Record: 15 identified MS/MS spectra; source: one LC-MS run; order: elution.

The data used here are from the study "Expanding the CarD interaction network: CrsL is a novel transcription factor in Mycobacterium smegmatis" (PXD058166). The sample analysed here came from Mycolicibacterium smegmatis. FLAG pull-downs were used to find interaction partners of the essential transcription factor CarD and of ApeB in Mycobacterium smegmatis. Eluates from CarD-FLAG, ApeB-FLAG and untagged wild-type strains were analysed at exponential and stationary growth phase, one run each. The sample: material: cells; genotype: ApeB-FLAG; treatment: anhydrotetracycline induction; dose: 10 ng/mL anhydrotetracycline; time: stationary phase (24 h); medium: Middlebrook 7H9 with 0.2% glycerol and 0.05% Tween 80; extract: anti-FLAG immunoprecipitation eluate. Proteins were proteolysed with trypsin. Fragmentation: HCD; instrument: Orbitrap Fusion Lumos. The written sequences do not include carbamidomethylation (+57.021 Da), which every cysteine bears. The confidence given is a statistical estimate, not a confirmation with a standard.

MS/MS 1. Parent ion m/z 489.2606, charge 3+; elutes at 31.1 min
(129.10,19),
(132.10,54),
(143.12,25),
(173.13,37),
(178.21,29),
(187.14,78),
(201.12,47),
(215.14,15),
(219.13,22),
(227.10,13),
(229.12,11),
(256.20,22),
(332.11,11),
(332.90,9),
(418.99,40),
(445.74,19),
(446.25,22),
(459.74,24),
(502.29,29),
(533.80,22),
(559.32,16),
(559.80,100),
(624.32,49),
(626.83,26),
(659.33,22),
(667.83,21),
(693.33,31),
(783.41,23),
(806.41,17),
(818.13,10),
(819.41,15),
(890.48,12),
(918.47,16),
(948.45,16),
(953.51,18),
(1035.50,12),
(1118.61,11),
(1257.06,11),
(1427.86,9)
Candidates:
- SLVHRAPELDESL (0.99)
Measured neutral mass: 1464.760 Da
Assigned peaks:
(129.10,19) ?,
(132.10,54) y1,
(143.12,25) ?,
(173.13,37) a2,
(178.21,29) ?,
(187.14,78) ?,
(201.12,47) b2,
(215.14,15) ?,
(219.13,22) y2,
(227.10,13) PE internal,
(229.12,11) LD internal,
(256.20,22) ?,
(332.11,11) DES internal,
(332.90,9) ?,
(418.99,40) ?,
(445.74,19) b8 2+,
(446.25,22) b8 2+ iso1,
(459.74,24) ?,
(502.29,29) b9 2+,
(533.80,22) ?,
(559.32,16) ?,
(559.80,100) b10 2+,
(624.32,49) b11 2+,
(626.83,26) ?,
(659.33,22) ?,
(667.83,21) b12 2+,
(693.33,31) ?,
(783.41,23) ?,
(806.41,17) ?,
(818.13,10) ?,
(819.41,15) ?,
(890.48,12) b8,
(918.47,16) ?,
(948.45,16) ?,
(953.51,18) ?,
(1035.50,12) ?,
(1118.61,11) ?,
(1257.06,11) ?,
(1427.86,9) ?

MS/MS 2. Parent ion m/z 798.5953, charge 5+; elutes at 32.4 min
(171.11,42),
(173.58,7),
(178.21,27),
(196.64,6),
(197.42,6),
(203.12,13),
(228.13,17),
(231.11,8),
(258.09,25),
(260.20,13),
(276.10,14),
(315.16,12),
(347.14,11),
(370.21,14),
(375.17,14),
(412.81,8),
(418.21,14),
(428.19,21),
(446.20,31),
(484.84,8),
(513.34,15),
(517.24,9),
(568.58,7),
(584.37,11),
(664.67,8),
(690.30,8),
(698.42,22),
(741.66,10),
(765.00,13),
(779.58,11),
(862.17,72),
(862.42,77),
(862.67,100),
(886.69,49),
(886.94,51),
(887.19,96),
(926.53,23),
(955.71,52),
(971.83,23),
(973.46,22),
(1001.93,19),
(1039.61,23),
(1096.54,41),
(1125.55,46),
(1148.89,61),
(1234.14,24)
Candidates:
- VAGSMVASGDMAHATHPNYPERHEPGHLIEVNAGPVLK (0.90)
Protein's organism: Mycolicibacterium smegmatis | Measured neutral mass: 3987.940 Da
Assigned peaks:
(171.11,42) b2,
(173.58,7) ?,
(178.21,27) ?,
(196.64,6) ?,
(197.42,6) ?,
(203.12,13) ?,
(228.13,17) b3,
(231.11,8) ?,
(258.09,25) GSM-H2O internal,
(260.20,13) y2,
(276.10,14) GSM internal,
(315.16,12) b4,
(347.14,11) AGSM internal,
(370.21,14) ?,
(375.17,14) PNY internal,
(412.81,8) ?,
(418.21,14) a5,
(428.19,21) b5-H2O,
(446.20,31) b5,
(484.84,8) ?,
(513.34,15) y5,
(517.24,9) ?,
(568.58,7) ?,
(584.37,11) y6,
(664.67,8) ?,
(690.30,8) ?,
(698.42,22) y7,
(741.66,10) ?,
(765.00,13) ?,
(779.58,11) ?,
(862.17,72) ?,
(862.42,77) ?,
(862.67,100) ?,
(886.69,49) ?,
(886.94,51) ?,
(887.19,96) ?,
(926.53,23) y9,
(955.71,52) ?,
(971.83,23) ?,
(973.46,22) ?,
(1001.93,19) ?,
(1039.61,23) y10,
(1096.54,41) ?,
(1125.55,46) ?,
(1148.89,61) y32 3+,
(1234.14,24) ?

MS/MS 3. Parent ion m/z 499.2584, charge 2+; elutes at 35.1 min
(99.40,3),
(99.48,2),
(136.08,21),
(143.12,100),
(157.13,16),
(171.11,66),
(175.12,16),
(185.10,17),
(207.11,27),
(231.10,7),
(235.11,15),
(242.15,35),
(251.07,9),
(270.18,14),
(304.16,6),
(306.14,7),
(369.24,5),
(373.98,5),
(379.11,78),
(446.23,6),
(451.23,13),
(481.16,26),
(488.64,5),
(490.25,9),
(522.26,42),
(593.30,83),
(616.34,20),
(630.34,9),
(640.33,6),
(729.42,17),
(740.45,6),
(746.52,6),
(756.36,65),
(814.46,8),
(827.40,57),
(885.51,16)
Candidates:
- GLAYAAFER (0.99)
Protein's organism: Mycolicibacterium smegmatis | Measured neutral mass: 996.502 Da
Assigned peaks:
(99.40,3) ?,
(99.48,2) ?,
(136.08,21) immonium Y,
(143.12,100) a2,
(157.13,16) ?,
(171.11,66) b2,
(175.12,16) y1,
(185.10,17) ?,
(207.11,27) AY-CO internal,
(231.10,7) ?,
(235.11,15) AY internal,
(242.15,35) b3,
(251.07,9) ?,
(270.18,14) ?,
(304.16,6) y2,
(306.14,7) AYA internal,
(369.24,5) ?,
(373.98,5) ?,
(379.11,78) ?,
(446.23,6) ?,
(451.23,13) y3,
(481.16,26) ?,
(488.64,5) ?,
(490.25,9) prec-H2O 2+,
(522.26,42) y4,
(593.30,83) y5,
(616.34,20) ?,
(630.34,9) ?,
(640.33,6) ?,
(729.42,17) ?,
(740.45,6) ?,
(746.52,6) ?,
(756.36,65) y6,
(814.46,8) ?,
(827.40,57) y7,
(885.51,16) ?

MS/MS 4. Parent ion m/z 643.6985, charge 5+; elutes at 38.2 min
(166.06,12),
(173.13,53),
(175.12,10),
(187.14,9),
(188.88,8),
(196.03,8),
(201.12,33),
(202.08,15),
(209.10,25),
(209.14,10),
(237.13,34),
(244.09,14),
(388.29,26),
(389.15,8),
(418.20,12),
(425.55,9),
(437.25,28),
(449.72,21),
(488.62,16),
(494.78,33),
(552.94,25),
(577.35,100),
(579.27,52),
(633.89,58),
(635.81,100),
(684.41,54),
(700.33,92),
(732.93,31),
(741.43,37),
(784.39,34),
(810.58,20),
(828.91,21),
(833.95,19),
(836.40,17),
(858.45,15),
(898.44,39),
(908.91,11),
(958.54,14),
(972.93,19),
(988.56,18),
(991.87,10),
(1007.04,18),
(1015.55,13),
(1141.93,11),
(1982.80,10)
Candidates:
- AHTGSGLPDHLEIDEDQEIGRYAEYNER (0.90)
Protein's organism: Mycolicibacterium smegmatis | Measured neutral mass: 3213.456 Da
Assigned peaks:
(166.06,12) ?,
(173.13,53) ?,
(175.12,10) y1,
(187.14,9) ?,
(188.88,8) ?,
(196.03,8) ?,
(201.12,33) ?,
(202.08,15) GSG internal,
(209.10,25) b2,
(209.14,10) ?,
(237.13,34) ?,
(244.09,14) ?,
(388.29,26) ?,
(389.15,8) ?,
(418.20,12) y3,
(425.55,9) ?,
(437.25,28) ?,
(449.72,21) ?,
(488.62,16) ?,
(494.78,33) ?,
(552.94,25) ?,
(577.35,100) ?,
(579.27,52) y9 2+,
(633.89,58) ?,
(635.81,100) y10 2+,
(684.41,54) ?,
(700.33,92) y11 2+,
(732.93,31) ?,
(741.43,37) ?,
(784.39,34) ?,
(810.58,20) ?,
(828.91,21) ?,
(833.95,19) ?,
(836.40,17) ?,
(858.45,15) ?,
(898.44,39) ?,
(908.91,11) ?,
(958.54,14) ?,
(972.93,19) b18 2+,
(988.56,18) ?,
(991.87,10) ?,
(1007.04,18) ?,
(1015.55,13) ?,
(1141.93,11) ?,
(1982.80,10) ?

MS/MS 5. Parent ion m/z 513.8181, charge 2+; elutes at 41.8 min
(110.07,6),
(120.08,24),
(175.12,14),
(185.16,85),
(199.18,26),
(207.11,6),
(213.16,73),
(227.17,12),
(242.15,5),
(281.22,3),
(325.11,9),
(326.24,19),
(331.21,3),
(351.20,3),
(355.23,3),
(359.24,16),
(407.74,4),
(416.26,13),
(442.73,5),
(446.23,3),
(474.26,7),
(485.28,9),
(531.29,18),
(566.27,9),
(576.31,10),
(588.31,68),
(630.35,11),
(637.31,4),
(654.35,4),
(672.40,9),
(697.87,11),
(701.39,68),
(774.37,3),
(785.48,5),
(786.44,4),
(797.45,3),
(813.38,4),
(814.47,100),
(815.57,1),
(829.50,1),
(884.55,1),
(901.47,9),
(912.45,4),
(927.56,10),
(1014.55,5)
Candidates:
- VLLINDAIR (0.99)
Protein's organism: Mycolicibacterium smegmatis | Measured neutral mass: 1025.622 Da
Assigned peaks:
(110.07,6) ?,
(120.08,24) ?,
(175.12,14) y1,
(185.16,85) a2,
(199.18,26) LL-CO internal,
(207.11,6) ?,
(213.16,73) b2,
(227.17,12) LL internal,
(242.15,5) ?,
(281.22,3) ?,
(325.11,9) ?,
(326.24,19) b3,
(331.21,3) ?,
(351.20,3) y6 2+,
(355.23,3) ?,
(359.24,16) y3,
(407.74,4) y7 2+,
(416.26,13) ?,
(442.73,5) ?,
(446.23,3) ?,
(474.26,7) y4,
(485.28,9) ?,
(531.29,18) ?,
(566.27,9) ?,
(576.31,10) ?,
(588.31,68) y5,
(630.35,11) ?,
(637.31,4) ?,
(654.35,4) ?,
(672.40,9) ?,
(697.87,11) ?,
(701.39,68) y6,
(774.37,3) ?,
(785.48,5) ?,
(786.44,4) ?,
(797.45,3) y7-NH3,
(813.38,4) ?,
(814.47,100) y7,
(815.57,1) ?,
(829.50,1) ?,
(884.55,1) ?,
(901.47,9) ?,
(912.45,4) ?,
(927.56,10) y8,
(1014.55,5) ?
Further peaks fit a co-eluting peptide: FSGVHLDGVVDLQR, charge 3, m/z 514.61; its peaks: y3 416.26, y4 531.29, y5 630.35, y7 786.44, b8 813.38, y8 901.47, b9 912.45, y9 1014.55

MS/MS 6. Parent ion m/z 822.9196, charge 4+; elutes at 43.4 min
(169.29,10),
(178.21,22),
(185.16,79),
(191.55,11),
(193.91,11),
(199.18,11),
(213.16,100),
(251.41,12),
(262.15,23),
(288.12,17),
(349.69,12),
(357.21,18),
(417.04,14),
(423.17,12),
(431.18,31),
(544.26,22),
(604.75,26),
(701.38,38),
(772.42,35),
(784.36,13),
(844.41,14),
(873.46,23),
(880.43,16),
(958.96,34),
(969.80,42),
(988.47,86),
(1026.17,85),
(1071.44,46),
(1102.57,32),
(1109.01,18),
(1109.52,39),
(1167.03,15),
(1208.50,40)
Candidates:
- VLLGSTSTSLLHYASGPVVVVHGDDQAAHDSR (0.90)
Protein's organism: Mycolicibacterium smegmatis | Measured neutral mass: 3287.649 Da
Assigned peaks:
(169.29,10) ?,
(178.21,22) ?,
(185.16,79) a2,
(191.55,11) ?,
(193.91,11) ?,
(199.18,11) ?,
(213.16,100) b2,
(251.41,12) ?,
(262.15,23) y2,
(288.12,17) ?,
(349.69,12) ?,
(357.21,18) ?,
(417.04,14) ?,
(423.17,12) ?,
(431.18,31) ?,
(544.26,22) ?,
(604.75,26) y11 2+,
(701.38,38) ?,
(772.42,35) ?,
(784.36,13) y7,
(844.41,14) ?,
(873.46,23) ?,
(880.43,16) ?,
(958.96,34) y19 2+,
(969.80,42) ?,
(988.47,86) y29 3+,
(1026.17,85) y30 3+,
(1071.44,46) y10,
(1102.57,32) ?,
(1109.01,18) y21 2+,
(1109.52,39) y21 2+ iso1,
(1167.03,15) ?,
(1208.50,40) y11

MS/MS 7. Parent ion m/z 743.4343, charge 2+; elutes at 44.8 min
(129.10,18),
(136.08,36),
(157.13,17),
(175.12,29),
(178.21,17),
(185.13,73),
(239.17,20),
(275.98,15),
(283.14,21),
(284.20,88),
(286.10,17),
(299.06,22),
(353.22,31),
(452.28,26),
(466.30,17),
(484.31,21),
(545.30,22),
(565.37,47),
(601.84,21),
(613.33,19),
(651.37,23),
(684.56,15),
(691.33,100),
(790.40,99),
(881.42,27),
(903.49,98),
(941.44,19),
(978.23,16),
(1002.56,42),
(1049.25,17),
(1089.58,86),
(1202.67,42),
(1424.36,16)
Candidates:
- ALVLSVLVGEDSKR (0.99)
Protein's organism: Mycolicibacterium smegmatis | Measured neutral mass: 1484.854 Da
Assigned peaks:
(129.10,18) ?,
(136.08,36) ?,
(157.13,17) a2,
(175.12,29) y1,
(178.21,17) ?,
(185.13,73) b2,
(239.17,20) ?,
(275.98,15) ?,
(283.14,21) ?,
(284.20,88) b3,
(286.10,17) ?,
(299.06,22) ?,
(353.22,31) ?,
(452.28,26) ?,
(466.30,17) b5-H2O,
(484.31,21) b5,
(545.30,22) y10 2+,
(565.37,47) b6-H2O,
(601.84,21) y11 2+,
(613.33,19) ?,
(651.37,23) y12 2+,
(684.56,15) ?,
(691.33,100) y6,
(790.40,99) y7,
(881.42,27) ?,
(903.49,98) y8,
(941.44,19) ?,
(978.23,16) ?,
(1002.56,42) y9,
(1049.25,17) ?,
(1089.58,86) y10,
(1202.67,42) y11,
(1424.36,16) ?

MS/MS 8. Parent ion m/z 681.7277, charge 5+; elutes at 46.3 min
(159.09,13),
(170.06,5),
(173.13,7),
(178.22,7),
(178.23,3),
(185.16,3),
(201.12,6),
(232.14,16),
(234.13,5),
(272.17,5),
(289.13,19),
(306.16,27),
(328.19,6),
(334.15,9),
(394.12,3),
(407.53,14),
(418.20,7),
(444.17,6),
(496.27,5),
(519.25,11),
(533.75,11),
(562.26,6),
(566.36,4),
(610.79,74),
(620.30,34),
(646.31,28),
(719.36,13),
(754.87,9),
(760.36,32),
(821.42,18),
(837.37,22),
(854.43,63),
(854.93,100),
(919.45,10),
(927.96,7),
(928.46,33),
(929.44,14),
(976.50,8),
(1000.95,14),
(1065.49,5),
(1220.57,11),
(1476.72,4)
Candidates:
- CPWATEICKEETPALVDLAPGHAAACFHPR (0.90)
Protein's organism: Mycolicibacterium smegmatis | Measured neutral mass: 3403.602 Da
Assigned peaks:
(159.09,13) immonium W,
(170.06,5) ?,
(173.13,7) ?,
(178.22,7) ?,
(178.23,3) ?,
(185.16,3) ?,
(201.12,6) ?,
(232.14,16) ?,
(234.13,5) ?,
(272.17,5) y2,
(289.13,19) ?,
(306.16,27) ?,
(328.19,6) LVD internal,
(334.15,9) ?,
(394.12,3) ?,
(407.53,14) y11 3+,
(418.20,7) ?,
(444.17,6) b3,
(496.27,5) ?,
(519.25,11) ?,
(533.75,11) y9 2+,
(562.26,6) y10 2+,
(566.36,4) ?,
(610.79,74) y11 2+,
(620.30,34) ?,
(646.31,28) y12 2+,
(719.36,13) ?,
(754.87,9) ?,
(760.36,32) y14 2+,
(821.42,18) ?,
(837.37,22) b14 2+,
(854.43,63) ?,
(854.93,100) ?,
(919.45,10) ?,
(927.96,7) ?,
(928.46,33) ?,
(929.44,14) y8,
(976.50,8) ?,
(1000.95,14) b17 2+,
(1065.49,5) ?,
(1220.57,11) y11,
(1476.72,4) ?
Further peaks fit a co-eluting peptide: WFSLCRVDGVTVTTADGR, charge 3, m/z 680.67; its peaks: y2 232.14, b2 334.15, y4 418.20, y5 519.25, y6 620.30, y7 719.36, y10 976.50

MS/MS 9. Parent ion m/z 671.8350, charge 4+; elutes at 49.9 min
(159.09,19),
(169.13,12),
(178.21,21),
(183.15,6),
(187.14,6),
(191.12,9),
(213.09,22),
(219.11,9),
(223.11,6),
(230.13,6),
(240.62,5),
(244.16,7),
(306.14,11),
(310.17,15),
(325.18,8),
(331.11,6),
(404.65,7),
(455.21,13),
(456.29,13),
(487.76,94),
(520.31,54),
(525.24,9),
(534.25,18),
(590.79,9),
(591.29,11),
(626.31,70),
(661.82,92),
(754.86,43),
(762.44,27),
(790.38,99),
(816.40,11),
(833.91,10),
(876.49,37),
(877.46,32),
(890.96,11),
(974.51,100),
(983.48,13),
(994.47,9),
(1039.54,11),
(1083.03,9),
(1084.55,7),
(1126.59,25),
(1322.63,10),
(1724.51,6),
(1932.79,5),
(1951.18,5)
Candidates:
- ITAYHEGGHTLAAWAMPDIEPIYK (0.99)
Protein's organism: Mycolicibacterium smegmatis | Measured neutral mass: 2683.311 Da
Assigned peaks:
(159.09,19) immonium W,
(169.13,12) ?,
(178.21,21) ?,
(183.15,6) ?,
(187.14,6) a2,
(191.12,9) ?,
(213.09,22) PD internal,
(219.11,9) ?,
(223.11,6) ?,
(230.13,6) ?,
(240.62,5) ?,
(244.16,7) ?,
(306.14,11) ?,
(310.17,15) y2,
(325.18,8) ?,
(331.11,6) ?,
(404.65,7) ?,
(455.21,13) PDIE internal,
(456.29,13) ?,
(487.76,94) y8 2+,
(520.31,54) y4,
(525.24,9) b10-H2O 2+,
(534.25,18) b10 2+,
(590.79,9) b11 2+,
(591.29,11) b11 2+ iso1,
(626.31,70) b12 2+,
(661.82,92) b13 2+,
(754.86,43) b14 2+,
(762.44,27) y6,
(790.38,99) b15 2+,
(816.40,11) ?,
(833.91,10) ?,
(876.49,37) ?,
(877.46,32) y7,
(890.96,11) ?,
(974.51,100) y8,
(983.48,13) ?,
(994.47,9) ?,
(1039.54,11) ?,
(1083.03,9) ?,
(1084.55,7) ?,
(1126.59,25) ?,
(1322.63,10) b13,
(1724.51,6) ?,
(1932.79,5) ?,
(1951.18,5) ?

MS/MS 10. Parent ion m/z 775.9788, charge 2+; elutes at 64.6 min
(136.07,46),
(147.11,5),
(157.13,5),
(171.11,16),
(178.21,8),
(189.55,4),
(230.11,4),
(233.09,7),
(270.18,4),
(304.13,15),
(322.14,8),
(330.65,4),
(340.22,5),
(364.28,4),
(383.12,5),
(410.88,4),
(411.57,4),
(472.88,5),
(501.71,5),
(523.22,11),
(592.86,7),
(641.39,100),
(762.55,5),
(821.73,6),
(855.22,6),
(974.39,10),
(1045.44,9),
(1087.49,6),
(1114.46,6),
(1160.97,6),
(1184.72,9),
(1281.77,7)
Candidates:
- VAVPPLSNTLISLVK (0.90)
Measured neutral mass: 1549.943 Da
Assigned peaks:
(136.07,46) ?,
(147.11,5) y1,
(157.13,5) ?,
(171.11,16) b2,
(178.21,8) ?,
(189.55,4) ?,
(230.11,4) ?,
(233.09,7) ?,
(270.18,4) b3,
(304.13,15) ?,
(322.14,8) ?,
(330.65,4) ?,
(340.22,5) ?,
(364.28,4) ?,
(383.12,5) ?,
(410.88,4) ?,
(411.57,4) ?,
(472.88,5) ?,
(501.71,5) ?,
(523.22,11) ?,
(592.86,7) y11 2+,
(641.39,100) y12 2+,
(762.55,5) ?,
(821.73,6) ?,
(855.22,6) ?,
(974.39,10) ?,
(1045.44,9) ?,
(1087.49,6) ?,
(1114.46,6) ?,
(1160.97,6) ?,
(1184.72,9) y11,
(1281.77,7) y12

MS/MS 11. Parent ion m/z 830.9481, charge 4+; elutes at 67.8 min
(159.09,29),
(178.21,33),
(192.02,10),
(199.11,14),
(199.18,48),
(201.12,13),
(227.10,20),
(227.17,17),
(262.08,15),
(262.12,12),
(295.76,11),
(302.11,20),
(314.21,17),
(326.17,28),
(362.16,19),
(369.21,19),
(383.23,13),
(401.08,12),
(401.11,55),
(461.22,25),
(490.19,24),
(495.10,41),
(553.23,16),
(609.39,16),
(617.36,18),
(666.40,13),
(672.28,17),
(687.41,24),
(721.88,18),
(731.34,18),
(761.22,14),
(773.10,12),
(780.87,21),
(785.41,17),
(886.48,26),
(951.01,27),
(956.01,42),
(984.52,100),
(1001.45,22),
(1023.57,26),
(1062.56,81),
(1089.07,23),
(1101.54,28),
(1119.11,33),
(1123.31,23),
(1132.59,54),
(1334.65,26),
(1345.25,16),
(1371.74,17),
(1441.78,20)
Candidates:
- STWDVPTLALLGVGNGAQVALAYAGAHPTKVSR (0.90)
Measured neutral mass: 3319.763 Da
Assigned peaks:
(159.09,29) immonium W,
(178.21,33) ?,
(192.02,10) ?,
(199.11,14) ?,
(199.18,48) ?,
(201.12,13) ?,
(227.10,20) ?,
(227.17,17) ?,
(262.08,15) ?,
(262.12,12) ?,
(295.76,11) ?,
(302.11,20) ?,
(314.21,17) ?,
(326.17,28) ?,
(362.16,19) ?,
(369.21,19) ?,
(383.23,13) PTLA internal,
(401.08,12) ?,
(401.11,55) ?,
(461.22,25) ?,
(490.19,24) b4,
(495.10,41) ?,
(553.23,16) ?,
(609.39,16) PTLALL internal,
(617.36,18) ?,
(666.40,13) ?,
(672.28,17) ?,
(687.41,24) y6,
(721.88,18) ?,
(731.34,18) ?,
(761.22,14) ?,
(773.10,12) ?,
(780.87,21) ?,
(785.41,17) ?,
(886.48,26) ?,
(951.01,27) ?,
(956.01,42) y19 2+,
(984.52,100) y20 2+,
(1001.45,22) ?,
(1023.57,26) y10,
(1062.56,81) y22 2+,
(1089.07,23) ?,
(1101.54,28) ?,
(1119.11,33) y23 2+,
(1123.31,23) ?,
(1132.59,54) ?,
(1334.65,26) ?,
(1345.25,16) ?,
(1371.74,17) ?,
(1441.78,20) y14

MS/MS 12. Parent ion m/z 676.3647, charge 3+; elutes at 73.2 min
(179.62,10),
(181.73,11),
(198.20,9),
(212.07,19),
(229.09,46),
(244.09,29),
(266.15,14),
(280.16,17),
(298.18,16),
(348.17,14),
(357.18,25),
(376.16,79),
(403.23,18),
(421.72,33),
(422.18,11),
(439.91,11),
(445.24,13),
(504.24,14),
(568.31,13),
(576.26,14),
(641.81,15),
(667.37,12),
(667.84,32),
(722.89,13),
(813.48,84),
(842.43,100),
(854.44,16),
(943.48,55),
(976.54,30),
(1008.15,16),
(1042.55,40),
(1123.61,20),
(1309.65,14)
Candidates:
- NELFPIASLVTPNLDEVR (0.90)
Protein's organism: Mycolicibacterium smegmatis | Measured neutral mass: 2026.072 Da
Assigned peaks:
(179.62,10) ?,
(181.73,11) ?,
(198.20,9) ?,
(212.07,19) ?,
(229.09,46) ?,
(244.09,29) b2,
(266.15,14) ?,
(280.16,17) VTP-H2O internal,
(298.18,16) VTP internal,
(348.17,14) ?,
(357.18,25) b3,
(376.16,79) ?,
(403.23,18) y3,
(421.72,33) y7 2+,
(422.18,11) ?,
(439.91,11) ?,
(445.24,13) ?,
(504.24,14) b4,
(568.31,13) ?,
(576.26,14) ?,
(641.81,15) ?,
(667.37,12) ?,
(667.84,32) ?,
(722.89,13) ?,
(813.48,84) ?,
(842.43,100) y7,
(854.44,16) b8-H2O,
(943.48,55) y8,
(976.54,30) ?,
(1008.15,16) ?,
(1042.55,40) y9,
(1123.61,20) ?,
(1309.65,14) ?

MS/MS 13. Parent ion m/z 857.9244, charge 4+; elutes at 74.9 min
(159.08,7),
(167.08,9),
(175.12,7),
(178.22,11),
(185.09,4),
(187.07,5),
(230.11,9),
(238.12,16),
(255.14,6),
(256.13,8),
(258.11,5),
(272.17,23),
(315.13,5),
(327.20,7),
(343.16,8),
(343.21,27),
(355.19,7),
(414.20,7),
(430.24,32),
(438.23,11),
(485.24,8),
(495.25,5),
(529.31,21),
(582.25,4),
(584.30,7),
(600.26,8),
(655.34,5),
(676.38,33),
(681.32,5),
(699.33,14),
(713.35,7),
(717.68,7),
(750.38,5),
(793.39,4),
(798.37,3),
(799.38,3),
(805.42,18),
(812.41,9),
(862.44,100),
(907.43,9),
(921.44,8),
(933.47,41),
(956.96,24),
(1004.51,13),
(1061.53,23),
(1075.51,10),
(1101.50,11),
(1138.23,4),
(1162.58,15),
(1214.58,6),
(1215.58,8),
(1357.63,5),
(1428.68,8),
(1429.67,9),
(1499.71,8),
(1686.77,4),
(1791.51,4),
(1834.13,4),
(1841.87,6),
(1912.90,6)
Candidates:
- AGVDAADVLGFDLMTHDLAPSAVTGAAGEFVSAPR (0.99)
Protein's organism: Mycolicibacterium smegmatis | Measured neutral mass: 3427.668 Da
Assigned peaks:
(159.08,7) SA internal,
(167.08,9) PS-H2O internal,
(175.12,7) y1,
(178.22,11) ?,
(185.09,4) PS internal,
(187.07,5) DA internal,
(230.11,9) TGA internal,
(238.12,16) APS-H2O internal,
(255.14,6) y2-NH3,
(256.13,8) APS internal,
(258.11,5) DAA internal,
(272.17,23) y2,
(315.13,5) ?,
(327.20,7) ?,
(343.16,8) b4,
(343.21,27) y3,
(355.19,7) PSAV internal,
(414.20,7) b5,
(430.24,32) y4,
(438.23,11) ?,
(485.24,8) b6,
(495.25,5) ?,
(529.31,21) y5,
(582.25,4) b7-H2O,
(584.30,7) ?,
(600.26,8) b7,
(655.34,5) ?,
(676.38,33) y6,
(681.32,5) b8-H2O,
(699.33,14) b8,
(713.35,7) ?,
(717.68,7) ?,
(750.38,5) ?,
(793.39,4) ?,
(798.37,3) ?,
(799.38,3) ?,
(805.42,18) y7,
(812.41,9) b9,
(862.44,100) y8,
(907.43,9) ?,
(921.44,8) b18 2+,
(933.47,41) y9,
(956.96,24) b19 2+,
(1004.51,13) y10,
(1061.53,23) y11,
(1075.51,10) b22-H2O 2+,
(1101.50,11) ?,
(1138.23,4) ?,
(1162.58,15) y12,
(1214.58,6) ?,
(1215.58,8) ?,
(1357.63,5) b14-H2O,
(1428.68,8) ?,
(1429.67,9) ?,
(1499.71,8) ?,
(1686.77,4) ?,
(1791.51,4) ?,
(1834.13,4) ?,
(1841.87,6) b18,
(1912.90,6) b19

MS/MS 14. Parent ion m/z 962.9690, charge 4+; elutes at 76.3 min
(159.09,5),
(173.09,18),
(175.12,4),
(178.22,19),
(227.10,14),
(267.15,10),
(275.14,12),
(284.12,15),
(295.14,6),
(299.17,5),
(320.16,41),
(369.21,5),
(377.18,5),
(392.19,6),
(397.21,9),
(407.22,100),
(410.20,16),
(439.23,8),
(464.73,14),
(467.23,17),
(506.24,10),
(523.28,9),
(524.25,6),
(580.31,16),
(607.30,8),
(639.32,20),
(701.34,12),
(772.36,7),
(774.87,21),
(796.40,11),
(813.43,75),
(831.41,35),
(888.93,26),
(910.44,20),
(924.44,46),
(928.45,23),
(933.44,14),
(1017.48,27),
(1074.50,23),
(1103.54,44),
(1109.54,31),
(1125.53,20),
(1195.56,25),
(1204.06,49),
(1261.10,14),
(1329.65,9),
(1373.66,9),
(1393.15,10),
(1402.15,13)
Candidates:
- TAFFGPPSQIGPELGTTNWADIFSTVADDPAEANRR (0.99)
Measured neutral mass: 3847.847 Da
Assigned peaks:
(159.09,5) immonium W,
(173.09,18) b2,
(175.12,4) y1,
(178.22,19) ?,
(227.10,14) PE internal,
(267.15,10) FF-CO internal,
(275.14,12) ?,
(284.12,15) GPE internal,
(295.14,6) FF internal,
(299.17,5) QIG internal,
(320.16,41) b3,
(369.21,5) ?,
(377.18,5) ?,
(392.19,6) ?,
(397.21,9) IGPE internal,
(407.22,100) y7 2+,
(410.20,16) PPSQ internal,
(439.23,8) a4,
(464.73,14) y8 2+,
(467.23,17) b4,
(506.24,10) b5-H2O,
(523.28,9) PPSQI internal,
(524.25,6) b5,
(580.31,16) PPSQIG internal,
(607.30,8) y11 2+,
(639.32,20) PAEANR internal,
(701.34,12) y13 2+,
(772.36,7) ?,
(774.87,21) y14 2+,
(796.40,11) y7-NH3,
(813.43,75) y7,
(831.41,35) y15 2+,
(888.93,26) y16 2+,
(910.44,20) y8-H2O,
(924.44,46) y17 2+,
(928.45,23) y8,
(933.44,14) b9,
(1017.48,27) y18 2+,
(1074.50,23) y19 2+,
(1103.54,44) ?,
(1109.54,31) ?,
(1125.53,20) ?,
(1195.56,25) ?,
(1204.06,49) y22 2+,
(1261.10,14) ?,
(1329.65,9) b13,
(1373.66,9) y25 2+,
(1393.15,10) y26-H2O 2+,
(1402.15,13) y26 2+

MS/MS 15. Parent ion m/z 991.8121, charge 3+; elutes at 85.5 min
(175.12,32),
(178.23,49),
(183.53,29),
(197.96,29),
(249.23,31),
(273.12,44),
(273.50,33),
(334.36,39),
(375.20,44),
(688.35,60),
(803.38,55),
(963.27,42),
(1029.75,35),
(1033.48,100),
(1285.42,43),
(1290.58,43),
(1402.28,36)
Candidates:
- GSQFYLSLFWAQALAEQTEDAELAER (0.90)
Protein's organism: Mycolicibacterium smegmatis | Measured neutral mass: 2972.414 Da
Assigned peaks:
(175.12,32) y1,
(178.23,49) ?,
(183.53,29) ?,
(197.96,29) ?,
(249.23,31) ?,
(273.12,44) b3,
(273.50,33) ?,
(334.36,39) ?,
(375.20,44) y3,
(688.35,60) y6,
(803.38,55) y7,
(963.27,42) ?,
(1029.75,35) ?,
(1033.48,100) y9,
(1285.42,43) ?,
(1290.58,43) y11,
(1402.28,36) ?